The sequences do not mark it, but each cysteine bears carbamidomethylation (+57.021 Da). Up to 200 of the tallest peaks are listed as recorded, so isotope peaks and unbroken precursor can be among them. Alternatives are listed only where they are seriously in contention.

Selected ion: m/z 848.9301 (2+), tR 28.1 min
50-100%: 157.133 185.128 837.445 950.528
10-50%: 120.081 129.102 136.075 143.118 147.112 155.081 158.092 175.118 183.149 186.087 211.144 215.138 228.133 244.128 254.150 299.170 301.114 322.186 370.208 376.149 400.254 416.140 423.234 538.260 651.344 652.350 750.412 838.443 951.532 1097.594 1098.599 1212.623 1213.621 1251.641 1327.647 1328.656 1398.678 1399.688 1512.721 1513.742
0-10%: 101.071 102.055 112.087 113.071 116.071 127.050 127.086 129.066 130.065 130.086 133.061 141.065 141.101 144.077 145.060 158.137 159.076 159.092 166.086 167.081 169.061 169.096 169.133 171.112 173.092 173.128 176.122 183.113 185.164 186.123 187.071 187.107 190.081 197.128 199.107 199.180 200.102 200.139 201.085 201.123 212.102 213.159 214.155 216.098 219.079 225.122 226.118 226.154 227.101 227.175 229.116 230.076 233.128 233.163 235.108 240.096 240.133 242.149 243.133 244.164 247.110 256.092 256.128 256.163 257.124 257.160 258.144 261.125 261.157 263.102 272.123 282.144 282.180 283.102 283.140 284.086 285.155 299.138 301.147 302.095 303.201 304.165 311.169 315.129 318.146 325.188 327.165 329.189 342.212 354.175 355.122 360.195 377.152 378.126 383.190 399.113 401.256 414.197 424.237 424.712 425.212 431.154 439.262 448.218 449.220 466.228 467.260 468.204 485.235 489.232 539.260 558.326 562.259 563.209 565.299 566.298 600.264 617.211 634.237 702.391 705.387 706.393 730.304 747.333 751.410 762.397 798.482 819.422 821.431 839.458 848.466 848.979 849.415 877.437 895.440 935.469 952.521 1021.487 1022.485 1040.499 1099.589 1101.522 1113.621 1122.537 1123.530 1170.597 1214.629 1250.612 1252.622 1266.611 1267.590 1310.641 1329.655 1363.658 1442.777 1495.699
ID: AINADDFLSVLDTFR
Estimated confidence: firm
Modifications: none
Monoisotopic mass: 1695.8468 Da
Bonds covered: 13 of 14
Marked peaks: 112.087 is immonium R-NH3 | 120.081 is immonium F | 157.133 is a2 | 158.092 is y1-NH3 | 158.137 is a2 isotope | 159.076 is internal AD-CO | 169.096 is internal SV-H2O | 173.128 is internal LS-CO | 175.118 is y1 | 176.122 is y1 isotope | 183.113 is internal LS-H2O | 185.128 is b2 | 185.164 is internal VL-CO | 186.087 is internal NA | 187.071 is internal AD | 187.107 is internal SV | 200.139 is internal IN-CO | 201.123 is internal LS | 213.159 is internal VL | 228.133 is internal IN | 229.116 is internal LD | 233.163 is internal FL-CO | 235.108 is internal DF-CO | 261.157 is internal FL | 263.102 is internal DF | 282.144 is b3-NH3 | 299.170 is b3 | 301.114 is internal NAD | 302.095 is internal ADD | 322.186 is y2 | 342.212 is a4 | 370.208 is b4 | 378.126 is internal DDF | 414.197 is internal INAD | 416.140 is internal NADD | 423.234 is y3 | 424.237 is y3 isotope | 468.204 is b5-NH3 | 485.235 is b5 | 538.260 is y4 | 539.260 is y4 isotope | 600.264 is b6 | 651.344 is y5 | 652.350 is y5 isotope | 730.304 is b7-NH3 | 747.333 is b7 | 750.412 is y6 | 751.410 is y6 isotope | 837.445 is y7 | 838.443 is y7 isotope | 950.528 is y8 | 951.532 is y8 isotope | 1097.594 is y9 | 1098.599 is y9 isotope | 1212.623 is y10 | 1213.621 is y10 isotope | 1214.629 is y10 2nd isotope | 1327.647 is y11 | 1328.656 is y11 isotope | 1329.655 is y11 2nd isotope | 1398.678 is y12 | 1399.688 is y12 isotope | 1495.699 is y13-NH3 | 1512.721 is y13

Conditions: The protease used was trypsin. Fragmentation: HCD; instrument: Q Exactive HF.